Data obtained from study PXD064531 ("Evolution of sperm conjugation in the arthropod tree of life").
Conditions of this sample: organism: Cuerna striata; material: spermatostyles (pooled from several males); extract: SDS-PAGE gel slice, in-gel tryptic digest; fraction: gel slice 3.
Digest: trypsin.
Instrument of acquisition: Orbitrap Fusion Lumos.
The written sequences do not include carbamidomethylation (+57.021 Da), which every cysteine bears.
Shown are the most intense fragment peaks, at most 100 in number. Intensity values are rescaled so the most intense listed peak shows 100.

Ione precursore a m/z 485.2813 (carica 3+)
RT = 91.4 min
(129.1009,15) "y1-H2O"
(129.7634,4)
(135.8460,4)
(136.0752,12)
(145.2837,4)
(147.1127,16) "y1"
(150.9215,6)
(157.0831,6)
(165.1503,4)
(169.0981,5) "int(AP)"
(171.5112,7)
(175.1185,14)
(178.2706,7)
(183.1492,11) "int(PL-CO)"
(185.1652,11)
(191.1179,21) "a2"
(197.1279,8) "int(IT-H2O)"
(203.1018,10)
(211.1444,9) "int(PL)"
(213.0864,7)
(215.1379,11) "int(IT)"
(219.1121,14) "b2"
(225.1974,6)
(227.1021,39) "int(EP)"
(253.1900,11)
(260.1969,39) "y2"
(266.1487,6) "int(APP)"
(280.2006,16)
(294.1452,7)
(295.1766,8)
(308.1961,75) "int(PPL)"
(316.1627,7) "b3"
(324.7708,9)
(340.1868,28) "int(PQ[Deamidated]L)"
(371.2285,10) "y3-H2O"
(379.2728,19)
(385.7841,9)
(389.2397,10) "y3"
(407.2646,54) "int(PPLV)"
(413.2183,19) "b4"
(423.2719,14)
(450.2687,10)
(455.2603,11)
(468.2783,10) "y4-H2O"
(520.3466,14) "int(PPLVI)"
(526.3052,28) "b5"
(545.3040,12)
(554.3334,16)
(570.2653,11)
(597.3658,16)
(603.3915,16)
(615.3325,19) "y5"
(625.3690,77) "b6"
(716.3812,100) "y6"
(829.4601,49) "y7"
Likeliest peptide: FAPPLVITEPQ[Deamidated]LK
Est. probability: 0.98
Also possible: -
Modifications: deamidation on Q11 | Monoisotopic mass: 1452.8228 Da | Error: -0.5 ppm | Bond coverage: 10 of 12 | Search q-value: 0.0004 | Order not fixed by the main ion series: F1-A2, E9-P10